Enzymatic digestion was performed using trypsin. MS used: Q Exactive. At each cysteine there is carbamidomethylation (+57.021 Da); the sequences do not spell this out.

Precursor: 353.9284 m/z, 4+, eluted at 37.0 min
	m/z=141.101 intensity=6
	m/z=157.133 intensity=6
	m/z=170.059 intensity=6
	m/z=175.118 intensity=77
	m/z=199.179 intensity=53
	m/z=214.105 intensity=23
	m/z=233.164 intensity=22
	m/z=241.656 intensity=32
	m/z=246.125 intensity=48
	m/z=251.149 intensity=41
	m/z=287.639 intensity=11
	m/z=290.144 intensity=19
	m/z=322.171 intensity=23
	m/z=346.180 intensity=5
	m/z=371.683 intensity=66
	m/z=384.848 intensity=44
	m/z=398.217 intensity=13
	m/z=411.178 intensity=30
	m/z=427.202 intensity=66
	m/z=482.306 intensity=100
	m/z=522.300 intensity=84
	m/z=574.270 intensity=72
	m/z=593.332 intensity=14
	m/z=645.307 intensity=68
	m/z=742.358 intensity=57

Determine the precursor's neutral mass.
1411.684 Da. Working: subtract the proton mass 1.00728 from the m/z, then multiply by 4.

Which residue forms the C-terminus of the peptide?
The residue is arginine (R).

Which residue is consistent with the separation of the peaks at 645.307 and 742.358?
With a residue mass of 97.053, proline (P) matches the gap of 97.051.

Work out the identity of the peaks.
- 175.118: y1
- 214.105: y3++
- 233.164: a2
- 251.149: int. LH
- 287.639: y4++
- 290.144: y2
- 371.683: y6++
- 384.848: y9+++
- 398.217: b3
- 411.178: int. LHC
- 427.202: y3
- 574.270: y4
- 645.307: y5
- 742.358: y6

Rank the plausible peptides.
FLHCLPAFHDR - confident

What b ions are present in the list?
b3.

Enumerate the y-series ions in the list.
y1, y2, y3, y4, y5, y6 and y9.

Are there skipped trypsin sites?
No missed sites.

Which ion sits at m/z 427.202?
The identity of the m/z 427.202 peak is y3: the last 3 residues (HDR), charge 1+.